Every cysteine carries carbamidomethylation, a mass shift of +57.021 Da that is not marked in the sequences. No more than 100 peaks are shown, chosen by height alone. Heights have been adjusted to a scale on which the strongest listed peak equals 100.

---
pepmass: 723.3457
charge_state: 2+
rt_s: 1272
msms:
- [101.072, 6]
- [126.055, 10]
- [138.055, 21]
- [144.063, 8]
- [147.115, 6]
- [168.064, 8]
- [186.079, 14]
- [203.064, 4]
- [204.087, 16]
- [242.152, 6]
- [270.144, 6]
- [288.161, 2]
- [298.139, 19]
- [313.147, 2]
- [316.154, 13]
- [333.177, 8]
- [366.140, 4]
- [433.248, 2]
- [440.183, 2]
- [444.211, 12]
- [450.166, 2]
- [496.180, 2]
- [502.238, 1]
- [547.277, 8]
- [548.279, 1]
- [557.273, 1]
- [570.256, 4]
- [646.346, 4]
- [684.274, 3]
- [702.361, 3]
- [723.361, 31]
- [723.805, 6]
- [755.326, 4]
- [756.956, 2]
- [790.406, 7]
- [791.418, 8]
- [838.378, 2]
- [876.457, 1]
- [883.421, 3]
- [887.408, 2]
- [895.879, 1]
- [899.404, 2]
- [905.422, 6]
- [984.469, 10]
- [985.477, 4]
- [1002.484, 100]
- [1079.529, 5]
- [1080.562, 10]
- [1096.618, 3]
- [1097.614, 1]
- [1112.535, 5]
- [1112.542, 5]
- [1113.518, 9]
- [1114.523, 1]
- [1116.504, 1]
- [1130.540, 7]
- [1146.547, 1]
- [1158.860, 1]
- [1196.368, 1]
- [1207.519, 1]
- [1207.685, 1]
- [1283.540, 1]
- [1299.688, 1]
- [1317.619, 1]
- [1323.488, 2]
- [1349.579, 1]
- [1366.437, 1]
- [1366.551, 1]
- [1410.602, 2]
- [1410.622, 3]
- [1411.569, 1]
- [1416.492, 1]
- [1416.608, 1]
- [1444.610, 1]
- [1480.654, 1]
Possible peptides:
1. DSIQPDGSVNANTK | 0.99
Mods: none
Precursor mass error: -1.8 ppm
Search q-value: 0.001
Protein match: 6-phosphofructokinase (A0A1Z5KVC1)
Organism: Ornithodoros moubata
Ion assignments: imm Q at 101.072, y1 at 147.115, b2 at 203.064, int IQ at 242.152, a3 at 288.161, b3-H2O at 298.139, b3 at 316.154, y4 at 433.248, b4 at 444.211, y5 at 547.277, y5 13C at 548.279, y11-NH3++ at 557.273, y6 at 646.346, y8 at 790.406, y9-H2O at 887.408, b9 at 899.404, y9 at 905.422, y10-H2O at 984.469, y10-H2O 13C at 985.477, y10 at 1002.484, y11-H2O at 1112.535, y11-NH3 at 1113.518, y11-NH3 13C at 1114.523, y11 at 1130.540

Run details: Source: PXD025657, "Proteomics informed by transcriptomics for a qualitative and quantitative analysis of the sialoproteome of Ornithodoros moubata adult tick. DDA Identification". The biological source of the sample is Ornithodoros moubata. Conditions of this sample: material: saliva; time: adult. Proteolysis was carried out with trypsin. For these measurements the instrument was TripleTOF 6600.